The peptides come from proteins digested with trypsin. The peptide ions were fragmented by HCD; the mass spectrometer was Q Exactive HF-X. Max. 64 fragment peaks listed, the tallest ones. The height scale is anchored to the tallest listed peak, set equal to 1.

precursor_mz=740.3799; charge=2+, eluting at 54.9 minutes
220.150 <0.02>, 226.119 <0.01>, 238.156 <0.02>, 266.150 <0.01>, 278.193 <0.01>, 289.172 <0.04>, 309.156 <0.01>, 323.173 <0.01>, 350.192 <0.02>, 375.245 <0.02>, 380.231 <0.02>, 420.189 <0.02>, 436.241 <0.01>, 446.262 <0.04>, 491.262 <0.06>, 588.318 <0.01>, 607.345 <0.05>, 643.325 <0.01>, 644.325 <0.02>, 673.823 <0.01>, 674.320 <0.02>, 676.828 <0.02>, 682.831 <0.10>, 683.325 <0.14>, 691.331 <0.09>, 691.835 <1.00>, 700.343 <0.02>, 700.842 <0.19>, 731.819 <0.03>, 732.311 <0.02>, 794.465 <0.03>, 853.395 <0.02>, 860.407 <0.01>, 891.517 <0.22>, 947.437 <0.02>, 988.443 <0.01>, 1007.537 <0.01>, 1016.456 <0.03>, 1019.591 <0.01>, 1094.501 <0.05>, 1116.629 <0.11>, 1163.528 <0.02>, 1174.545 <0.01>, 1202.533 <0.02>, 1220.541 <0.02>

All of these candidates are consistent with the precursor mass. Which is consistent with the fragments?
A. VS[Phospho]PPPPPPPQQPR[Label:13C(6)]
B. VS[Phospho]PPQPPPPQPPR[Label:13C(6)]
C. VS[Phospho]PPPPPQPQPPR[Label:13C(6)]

B, VS[Phospho]PPQPPPPQPPR[Label:13C(6)].

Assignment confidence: secure
Annotated peaks:
ion	m/z
y2	278.193
y3	375.245
y7	794.465
y8	891.517
y8++	446.262
y10	1116.629
y11++	607.345
b3-H3PO4	266.150
b5-H3PO4	491.262
b6-H3PO4	588.318
b10-H3PO4	1007.537
internal PPQ	323.173